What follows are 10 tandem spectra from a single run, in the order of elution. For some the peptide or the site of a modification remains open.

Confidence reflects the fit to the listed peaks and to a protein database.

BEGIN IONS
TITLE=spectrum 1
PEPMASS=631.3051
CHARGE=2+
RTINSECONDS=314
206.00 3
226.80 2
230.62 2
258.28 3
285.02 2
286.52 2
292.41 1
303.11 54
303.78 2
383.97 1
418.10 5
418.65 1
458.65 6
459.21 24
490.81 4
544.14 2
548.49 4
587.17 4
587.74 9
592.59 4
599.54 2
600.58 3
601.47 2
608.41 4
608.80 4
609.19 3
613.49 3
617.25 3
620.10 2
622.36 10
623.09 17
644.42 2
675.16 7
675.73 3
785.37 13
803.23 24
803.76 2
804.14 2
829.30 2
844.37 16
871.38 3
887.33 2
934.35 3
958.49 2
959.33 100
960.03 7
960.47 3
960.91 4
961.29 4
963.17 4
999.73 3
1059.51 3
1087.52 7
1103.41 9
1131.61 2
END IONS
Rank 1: [TMT6plex]-NDQGAEDQR (85%)
Formula: C46[13C]4H81N16[15N]O21
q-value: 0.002
Fragment assignments: y2+ +QR 303.11, y3+ +D 418.10, y6+ +GAE 675.16, y7+ +Q 803.23, b2+ +[TMT6plex]-ND 459.21, b3+ +Q 587.17, b4+ +G 644.42, b6+ +AE 844.37, b7+ +D 959.33, b8+ +Q 1087.52, y2-H2O+ 285.02, y7-H2O+ 785.37, a8+ 1059.51, precursor-H2O++ 622.36, precursor-NH3++ 623.09

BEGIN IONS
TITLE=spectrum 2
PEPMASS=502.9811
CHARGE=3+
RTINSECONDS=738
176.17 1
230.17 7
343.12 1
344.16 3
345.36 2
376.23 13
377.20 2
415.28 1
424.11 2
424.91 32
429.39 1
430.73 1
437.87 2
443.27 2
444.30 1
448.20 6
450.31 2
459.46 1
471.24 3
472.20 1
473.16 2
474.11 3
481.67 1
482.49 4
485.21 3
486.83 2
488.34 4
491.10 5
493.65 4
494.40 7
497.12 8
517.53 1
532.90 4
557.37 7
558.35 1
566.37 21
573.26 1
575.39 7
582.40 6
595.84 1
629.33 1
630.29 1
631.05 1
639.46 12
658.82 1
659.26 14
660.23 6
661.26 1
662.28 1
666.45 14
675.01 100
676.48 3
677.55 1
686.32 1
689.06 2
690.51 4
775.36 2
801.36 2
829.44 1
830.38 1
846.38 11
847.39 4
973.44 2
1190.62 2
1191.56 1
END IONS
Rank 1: [TMT6plex]-NVTDK[TMT6plex]DK[TMT6plex] (90%)
Formula: C57[13C]12H118N13[15N]3O20
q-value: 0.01
Fragment assignments: y1+ +K[TMT6plex] 376.23, y2+ +D 491.10, y3++ +K[TMT6plex] 424.91, y4++ +D 482.49, y5++ +T 532.90, y6++ +V 582.40, b1+ +[TMT6plex]-N 344.16, b2+ +V 443.27, b4+ +TD 659.26, b6++ +K[TMT6plex]D 566.37, b6-H2O++ 557.37, precursor-H2O+++ 497.12, y1+ isotope 377.20, b4+ isotope 660.23

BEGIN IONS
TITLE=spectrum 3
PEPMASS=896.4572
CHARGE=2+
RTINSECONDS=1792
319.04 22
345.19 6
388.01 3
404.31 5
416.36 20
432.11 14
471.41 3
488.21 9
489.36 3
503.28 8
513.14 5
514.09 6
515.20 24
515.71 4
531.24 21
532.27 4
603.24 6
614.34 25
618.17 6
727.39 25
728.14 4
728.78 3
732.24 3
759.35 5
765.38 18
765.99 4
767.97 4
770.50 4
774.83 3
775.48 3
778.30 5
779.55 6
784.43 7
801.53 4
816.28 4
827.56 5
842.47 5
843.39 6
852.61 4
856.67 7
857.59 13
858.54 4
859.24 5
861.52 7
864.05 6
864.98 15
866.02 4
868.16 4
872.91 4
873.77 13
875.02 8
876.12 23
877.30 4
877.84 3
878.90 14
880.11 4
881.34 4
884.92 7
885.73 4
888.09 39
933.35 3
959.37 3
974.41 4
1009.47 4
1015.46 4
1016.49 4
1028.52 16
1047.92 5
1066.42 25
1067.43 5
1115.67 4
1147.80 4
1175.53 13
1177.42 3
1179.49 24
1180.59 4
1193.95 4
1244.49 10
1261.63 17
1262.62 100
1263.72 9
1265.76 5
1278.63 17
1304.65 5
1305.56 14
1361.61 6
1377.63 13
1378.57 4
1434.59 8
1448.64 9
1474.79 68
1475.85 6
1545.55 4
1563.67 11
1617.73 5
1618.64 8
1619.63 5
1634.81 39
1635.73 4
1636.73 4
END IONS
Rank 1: [TMT6plex]-DSVPMTLSEDEIAR (85%)
Formula: C72[13C]4H127N18[15N]O28S
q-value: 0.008
Fragment assignments: y4+ 488.21, y5+ +D 603.24, y6+ +E 732.24, y11+ 1261.63, b1+ +[TMT6plex]-D 345.19, b2+ +S 432.11, b3+ +V 531.24, b5+ +PM 759.35, b10+ 1304.65, b13+ +EIA 1617.73, y9-H2O+ 1015.46, y11-NH3+ 1244.49, b3-H2O+ 513.14, b6-H2O+ 842.47, a2+ 404.31, a3+ 503.28, y4+ isotope 489.36, b3+ isotope 532.27

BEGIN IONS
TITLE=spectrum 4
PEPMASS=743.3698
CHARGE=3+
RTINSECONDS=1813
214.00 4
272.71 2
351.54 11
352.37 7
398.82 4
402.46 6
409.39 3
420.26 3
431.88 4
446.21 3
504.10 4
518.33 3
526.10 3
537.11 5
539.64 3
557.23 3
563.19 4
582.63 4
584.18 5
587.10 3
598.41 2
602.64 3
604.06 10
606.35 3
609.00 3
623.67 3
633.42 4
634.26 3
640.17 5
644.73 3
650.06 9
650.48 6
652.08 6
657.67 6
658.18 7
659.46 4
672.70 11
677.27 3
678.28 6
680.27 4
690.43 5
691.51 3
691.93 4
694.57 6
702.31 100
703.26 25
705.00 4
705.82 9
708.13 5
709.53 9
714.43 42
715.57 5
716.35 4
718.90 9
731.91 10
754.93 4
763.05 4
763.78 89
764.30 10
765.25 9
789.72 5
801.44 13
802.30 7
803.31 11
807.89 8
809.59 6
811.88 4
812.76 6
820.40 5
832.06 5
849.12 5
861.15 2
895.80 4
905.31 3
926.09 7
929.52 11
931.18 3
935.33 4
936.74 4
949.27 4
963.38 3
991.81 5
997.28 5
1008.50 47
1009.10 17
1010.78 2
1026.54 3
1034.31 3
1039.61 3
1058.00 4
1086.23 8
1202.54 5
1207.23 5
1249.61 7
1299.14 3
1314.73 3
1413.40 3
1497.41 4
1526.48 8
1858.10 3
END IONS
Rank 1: unassigned

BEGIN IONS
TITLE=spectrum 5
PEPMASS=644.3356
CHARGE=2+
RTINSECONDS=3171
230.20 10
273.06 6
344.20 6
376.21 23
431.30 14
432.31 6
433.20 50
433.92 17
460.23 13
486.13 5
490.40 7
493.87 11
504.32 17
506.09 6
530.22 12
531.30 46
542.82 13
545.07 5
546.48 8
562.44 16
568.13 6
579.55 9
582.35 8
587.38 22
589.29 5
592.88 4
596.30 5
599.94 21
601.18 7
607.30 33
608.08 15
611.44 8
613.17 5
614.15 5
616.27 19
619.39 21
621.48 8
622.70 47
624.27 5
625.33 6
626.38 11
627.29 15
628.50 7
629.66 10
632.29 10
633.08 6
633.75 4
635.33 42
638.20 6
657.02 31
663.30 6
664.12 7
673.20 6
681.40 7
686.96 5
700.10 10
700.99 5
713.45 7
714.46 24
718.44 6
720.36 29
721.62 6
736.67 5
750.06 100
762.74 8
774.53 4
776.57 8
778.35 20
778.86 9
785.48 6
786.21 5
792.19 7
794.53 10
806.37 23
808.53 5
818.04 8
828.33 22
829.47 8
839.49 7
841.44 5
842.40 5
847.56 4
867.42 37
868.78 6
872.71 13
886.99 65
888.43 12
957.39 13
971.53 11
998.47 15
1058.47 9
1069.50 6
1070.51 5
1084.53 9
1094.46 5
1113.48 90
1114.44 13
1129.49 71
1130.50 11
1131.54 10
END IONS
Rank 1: [TMT6plex]-TEFLFMDR (95%)
Formula: C56[13C]4H91N12[15N]O16S
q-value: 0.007
Fragment assignments: y4+ 568.13, y5+ +L 681.40, y6+ +F 828.33, y7+ +E 957.39, b2+ +[TMT6plex]-TE 460.23, b3+ +F 607.30, b4+ +L 720.36, b5+ +F 867.42, b6+ +M 998.47, b7+ +D 1113.48, y2-NH3+ 273.06, y5-H2O+ 663.30, b3-H2O+ 589.29, precursor-H2O++ 635.33, y6+ isotope 829.47, b7+ isotope 1114.44

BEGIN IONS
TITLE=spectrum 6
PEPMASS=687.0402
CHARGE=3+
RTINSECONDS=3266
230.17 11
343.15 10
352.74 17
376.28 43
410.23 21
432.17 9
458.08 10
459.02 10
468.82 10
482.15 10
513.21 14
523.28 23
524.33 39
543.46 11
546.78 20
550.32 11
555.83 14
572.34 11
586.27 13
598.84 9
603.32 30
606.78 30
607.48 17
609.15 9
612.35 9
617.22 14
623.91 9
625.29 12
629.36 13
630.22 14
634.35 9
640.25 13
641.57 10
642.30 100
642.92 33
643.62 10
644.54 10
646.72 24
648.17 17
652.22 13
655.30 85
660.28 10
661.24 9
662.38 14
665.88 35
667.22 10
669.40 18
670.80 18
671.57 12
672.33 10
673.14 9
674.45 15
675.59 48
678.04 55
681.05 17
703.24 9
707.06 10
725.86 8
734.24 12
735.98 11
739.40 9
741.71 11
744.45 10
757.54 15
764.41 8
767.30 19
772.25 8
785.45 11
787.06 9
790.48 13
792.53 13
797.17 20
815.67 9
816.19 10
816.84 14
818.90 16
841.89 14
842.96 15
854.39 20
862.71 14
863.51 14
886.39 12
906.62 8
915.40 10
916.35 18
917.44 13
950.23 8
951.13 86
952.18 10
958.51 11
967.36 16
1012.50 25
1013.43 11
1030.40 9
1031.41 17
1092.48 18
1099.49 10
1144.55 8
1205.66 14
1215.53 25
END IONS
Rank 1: none found

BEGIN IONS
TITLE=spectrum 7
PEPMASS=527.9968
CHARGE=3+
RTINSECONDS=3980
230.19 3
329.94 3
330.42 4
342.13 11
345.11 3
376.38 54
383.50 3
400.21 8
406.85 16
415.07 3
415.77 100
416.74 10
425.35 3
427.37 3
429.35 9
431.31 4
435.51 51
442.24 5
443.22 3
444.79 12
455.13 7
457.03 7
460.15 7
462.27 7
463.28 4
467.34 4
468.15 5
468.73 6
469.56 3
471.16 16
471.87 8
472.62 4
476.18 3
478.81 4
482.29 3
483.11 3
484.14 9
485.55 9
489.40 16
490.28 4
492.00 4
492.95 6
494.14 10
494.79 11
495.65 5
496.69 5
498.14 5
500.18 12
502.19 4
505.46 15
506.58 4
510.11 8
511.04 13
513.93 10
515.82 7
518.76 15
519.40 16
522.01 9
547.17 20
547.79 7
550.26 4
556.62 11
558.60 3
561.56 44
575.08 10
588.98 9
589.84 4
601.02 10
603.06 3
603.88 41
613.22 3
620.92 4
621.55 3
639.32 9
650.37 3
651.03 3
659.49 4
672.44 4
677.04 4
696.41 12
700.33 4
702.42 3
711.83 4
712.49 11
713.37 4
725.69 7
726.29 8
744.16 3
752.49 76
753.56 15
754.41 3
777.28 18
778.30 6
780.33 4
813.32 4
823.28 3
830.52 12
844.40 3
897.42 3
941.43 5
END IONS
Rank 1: [TMT6plex]-QLPALPDELK[TMT6plex] (50%)
Fragment assignments: y1+ +K[TMT6plex] 376.38, y2+ +L 489.40, y5+ +PDE 830.52, y5++ 415.77, y8++ +PAL 556.62, b4+ 639.32, b5+ +L 752.49, b9++ 603.88, precursor-H2O+++ 522.01, y2+ isotope 490.28, b5+ isotope 753.56

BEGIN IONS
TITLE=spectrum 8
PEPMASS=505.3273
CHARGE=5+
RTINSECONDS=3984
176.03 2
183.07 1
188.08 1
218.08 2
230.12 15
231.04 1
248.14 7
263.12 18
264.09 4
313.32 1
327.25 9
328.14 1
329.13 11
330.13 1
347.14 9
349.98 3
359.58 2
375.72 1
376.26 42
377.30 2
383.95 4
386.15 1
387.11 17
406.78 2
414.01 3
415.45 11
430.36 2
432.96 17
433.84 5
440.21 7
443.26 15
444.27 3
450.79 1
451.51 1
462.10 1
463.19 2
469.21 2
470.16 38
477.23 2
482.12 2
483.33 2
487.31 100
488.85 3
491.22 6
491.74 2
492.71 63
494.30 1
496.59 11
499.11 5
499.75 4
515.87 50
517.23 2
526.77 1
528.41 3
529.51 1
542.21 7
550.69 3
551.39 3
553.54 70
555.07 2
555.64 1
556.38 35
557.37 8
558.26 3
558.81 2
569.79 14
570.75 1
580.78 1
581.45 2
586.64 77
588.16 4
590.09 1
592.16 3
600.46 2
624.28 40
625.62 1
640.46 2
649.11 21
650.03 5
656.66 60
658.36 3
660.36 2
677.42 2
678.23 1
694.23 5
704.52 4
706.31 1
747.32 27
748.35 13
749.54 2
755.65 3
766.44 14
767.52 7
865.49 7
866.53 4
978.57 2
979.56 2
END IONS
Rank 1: unknown

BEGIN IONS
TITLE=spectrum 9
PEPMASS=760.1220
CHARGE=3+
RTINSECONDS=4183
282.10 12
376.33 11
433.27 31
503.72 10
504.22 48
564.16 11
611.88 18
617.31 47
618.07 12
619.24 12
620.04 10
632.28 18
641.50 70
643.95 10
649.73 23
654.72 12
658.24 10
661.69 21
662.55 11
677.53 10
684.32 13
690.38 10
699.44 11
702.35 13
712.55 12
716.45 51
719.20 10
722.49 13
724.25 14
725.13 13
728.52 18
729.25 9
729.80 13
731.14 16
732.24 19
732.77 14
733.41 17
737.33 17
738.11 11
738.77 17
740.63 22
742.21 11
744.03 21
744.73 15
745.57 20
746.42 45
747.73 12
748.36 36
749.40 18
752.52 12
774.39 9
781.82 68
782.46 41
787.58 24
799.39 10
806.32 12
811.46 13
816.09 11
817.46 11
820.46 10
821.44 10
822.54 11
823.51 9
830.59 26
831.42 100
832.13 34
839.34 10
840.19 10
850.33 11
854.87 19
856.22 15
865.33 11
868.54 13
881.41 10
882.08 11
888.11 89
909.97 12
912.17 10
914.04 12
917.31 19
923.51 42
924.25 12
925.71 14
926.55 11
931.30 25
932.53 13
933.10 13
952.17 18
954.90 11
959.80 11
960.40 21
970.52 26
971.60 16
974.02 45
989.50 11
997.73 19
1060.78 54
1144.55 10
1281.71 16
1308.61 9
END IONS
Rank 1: none found

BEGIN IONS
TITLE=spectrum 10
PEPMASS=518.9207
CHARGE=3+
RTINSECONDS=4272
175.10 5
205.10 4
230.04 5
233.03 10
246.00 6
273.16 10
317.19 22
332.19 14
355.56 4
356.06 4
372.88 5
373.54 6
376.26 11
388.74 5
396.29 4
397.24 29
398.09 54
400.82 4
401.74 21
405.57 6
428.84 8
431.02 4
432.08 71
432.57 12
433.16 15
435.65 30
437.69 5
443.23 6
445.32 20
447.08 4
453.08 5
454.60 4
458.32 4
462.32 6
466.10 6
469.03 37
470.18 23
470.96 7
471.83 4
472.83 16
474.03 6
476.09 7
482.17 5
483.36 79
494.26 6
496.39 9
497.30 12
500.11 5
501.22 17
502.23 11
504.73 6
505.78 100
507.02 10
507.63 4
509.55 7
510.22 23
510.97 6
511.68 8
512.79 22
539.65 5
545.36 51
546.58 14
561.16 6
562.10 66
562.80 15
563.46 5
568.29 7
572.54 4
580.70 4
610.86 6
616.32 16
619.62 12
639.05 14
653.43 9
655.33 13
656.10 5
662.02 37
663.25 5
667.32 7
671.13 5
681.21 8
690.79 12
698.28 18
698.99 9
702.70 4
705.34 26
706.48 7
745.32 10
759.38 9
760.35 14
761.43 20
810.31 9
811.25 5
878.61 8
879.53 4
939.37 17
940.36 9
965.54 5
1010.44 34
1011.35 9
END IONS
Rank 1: unassigned

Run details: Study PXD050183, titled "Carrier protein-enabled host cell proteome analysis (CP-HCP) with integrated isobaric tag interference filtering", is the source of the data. Source species: Escherichia coli. DH5-alpha E. coli grown in LB, lysed, trypsin-digested, TMT-labelled and multiplexed with varying carrier proteome and BSA; analysed on Orbitrap Fusion by data-dependent MS2 or SPS-MS3 with real-time search. The sample: strain: DH5-alpha; material: cell lysate digest; medium: LB broth. The digesting enzyme was trypsin. The spectra come from Orbitrap Fusion, and fragmentation was by CID. Fragment tolerance: 0.5 m/z.